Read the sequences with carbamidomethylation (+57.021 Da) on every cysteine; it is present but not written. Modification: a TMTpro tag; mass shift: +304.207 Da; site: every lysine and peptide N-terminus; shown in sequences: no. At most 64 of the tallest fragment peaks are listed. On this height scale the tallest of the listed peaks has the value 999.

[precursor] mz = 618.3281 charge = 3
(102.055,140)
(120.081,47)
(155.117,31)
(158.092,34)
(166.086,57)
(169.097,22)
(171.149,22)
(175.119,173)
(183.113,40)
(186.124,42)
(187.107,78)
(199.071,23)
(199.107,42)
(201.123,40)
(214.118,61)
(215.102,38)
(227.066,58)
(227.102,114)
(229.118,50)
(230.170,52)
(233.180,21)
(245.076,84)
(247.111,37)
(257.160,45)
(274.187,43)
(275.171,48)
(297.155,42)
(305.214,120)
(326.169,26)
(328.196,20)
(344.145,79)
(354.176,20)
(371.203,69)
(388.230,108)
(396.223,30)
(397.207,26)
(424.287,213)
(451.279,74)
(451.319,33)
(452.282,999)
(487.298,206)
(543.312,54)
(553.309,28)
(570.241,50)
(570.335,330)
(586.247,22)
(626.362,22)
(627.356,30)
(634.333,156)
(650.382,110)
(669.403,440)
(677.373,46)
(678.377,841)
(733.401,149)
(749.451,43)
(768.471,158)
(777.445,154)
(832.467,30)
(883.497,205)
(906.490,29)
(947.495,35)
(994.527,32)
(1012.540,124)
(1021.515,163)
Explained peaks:
* 175.119 = y1
* 274.187 = y2
* 388.230 = y3
* 487.298 = y4
* 634.333 = y5
* 733.401 = y6
* 832.467 = y7
* 947.495 = y8
* 452.282 = b1
* 678.377 = b3
* 777.445 = b4
* 906.490 = b5
* 1021.515 = b6
* 158.092 = y1-NH3
* 257.160 = y2-NH3
* 371.203 = y3-NH3
* 570.335 = y5-CH4SO
* 669.403 = y6-CH4SO
* 768.471 = y7-CH4SO
* 883.497 = y8-CH4SO
* 1012.540 = y9-CH4SO
* 424.287 = a1
* 650.382 = a3
* 749.451 = a4
* 186.124 = VN-CO internal
* 187.107 = DV-CO internal
* 199.107 = PE-CO internal
* 201.123 = EV-CO internal
* 214.118 = VN internal
* 215.102 = DV internal
* 227.066 = ED-H2O internal
* 227.102 = PE internal
* 229.118 = EV internal
* 245.076 = ED internal
* 247.111 = VM(ox) internal
* 326.169 = PEV internal
* 344.145 = VED internal
* 570.241 = PEVED internal
* 102.055 = E immonium
* 120.081 = F immonium
* 305.214 = whole tag
Likeliest peptide: FPEVEDVVM(ox)VNVR
Estimated probability: 90%
Alternative assignments: none in contention
Monoisotopic mass: 1851.9725 Da; Error: -5.4 ppm; Explained intensity: 88%; Cleavages seen: 11 of 12; From protein: Eukaryotic translation initiation factor 2 subunit 1 (EIF2S1, P05198); Species: Homo sapiens; Observed mass: 1851.962 Da

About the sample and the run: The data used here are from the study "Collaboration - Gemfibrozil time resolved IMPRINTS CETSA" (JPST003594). The sample was sourced from Homo sapiens. Sample details: strain: PC3; fraction: 8. The peptides result from digestion with trypsin. Instrument: Q Exactive, HCD.